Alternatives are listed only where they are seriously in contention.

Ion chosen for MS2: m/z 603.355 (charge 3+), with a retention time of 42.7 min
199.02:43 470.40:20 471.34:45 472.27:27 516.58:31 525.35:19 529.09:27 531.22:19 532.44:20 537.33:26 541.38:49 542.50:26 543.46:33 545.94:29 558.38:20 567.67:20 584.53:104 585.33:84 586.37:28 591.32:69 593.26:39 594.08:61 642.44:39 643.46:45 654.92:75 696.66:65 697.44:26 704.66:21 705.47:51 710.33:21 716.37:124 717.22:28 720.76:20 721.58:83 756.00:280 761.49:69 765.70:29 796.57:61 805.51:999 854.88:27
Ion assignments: 654.92 = y11²⁺ | 705.47 = y12²⁺ | 756.00 = y13²⁺ | 805.51 = y14²⁺ | 199.02 = b2 | 541.38 = b10²⁺ | 716.37 = b13-NH3²⁺
Likeliest peptide: VVVTTPELLERIPVDK
Match probability: 90%
Molecular formula: C82H142N20O25
Monoisotopic mass: 1807.0455 Da
Explained intensity: 56%
Bond coverage: 5 of 15
Source protein: Acetyl-coenzyme A synthetase (acsA, P39062)
Position in protein: 149-164
Species: Bacillus subtilis
Observed mass: 1807.043 Da
Order not shown by the fragments: P6-E10, R11-K16

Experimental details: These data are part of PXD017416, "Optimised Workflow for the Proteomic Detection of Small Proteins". The specimen is from Bacillus subtilis subsp. subtilis str. 168. Recorded for this sample: strain: 168 trp+; material: cells (intracellular proteins); extract: Lys-C digest; method: LTQ Orbitrap Elite, CID. Fragmentation technique: CID. MS2 resolution: low (0.5 m/z tolerance).